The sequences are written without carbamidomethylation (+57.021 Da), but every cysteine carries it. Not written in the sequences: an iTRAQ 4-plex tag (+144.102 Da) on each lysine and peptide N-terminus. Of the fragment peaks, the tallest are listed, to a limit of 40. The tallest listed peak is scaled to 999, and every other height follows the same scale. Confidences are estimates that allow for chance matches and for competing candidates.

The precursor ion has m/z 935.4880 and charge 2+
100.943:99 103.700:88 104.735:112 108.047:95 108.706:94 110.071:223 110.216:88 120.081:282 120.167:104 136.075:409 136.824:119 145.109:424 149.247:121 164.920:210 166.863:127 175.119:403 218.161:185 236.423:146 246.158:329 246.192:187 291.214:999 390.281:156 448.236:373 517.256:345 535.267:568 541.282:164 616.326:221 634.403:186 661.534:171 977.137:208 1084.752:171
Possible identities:
- TAMSVMADLGDLMVK	0.90
Molecular formula: C74[13C]6H140N18[15N]2O24S3
Error: -2.1 ppm
Explained intensity: 51%
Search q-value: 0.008
Source protein: 1-acyl-sn-glycerol-3-phosphate acyltransferase beta (Agpat2, Q8K3K7)
Location: 148-162
Stretches of unproven order: A2-M3, V5-D11, L12-M13
Marked peaks:
cleaved tag 145.11
a1+ 218.16
b1+ 246.16
y1+ 291.21
y2+ 390.28
b3+ 448.24
b4-H2O+ 517.26
b4+ 535.27
b5-H2O+ 616.33
y4+ 634.40

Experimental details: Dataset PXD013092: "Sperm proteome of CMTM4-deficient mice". The sample material stems from Mus musculus. Sample details: material: sperm; itraq mix: Cmtm4 knockout and wild type. The peptides result from digestion with trypsin. Tandem mass spectra were obtained on Q Exactive.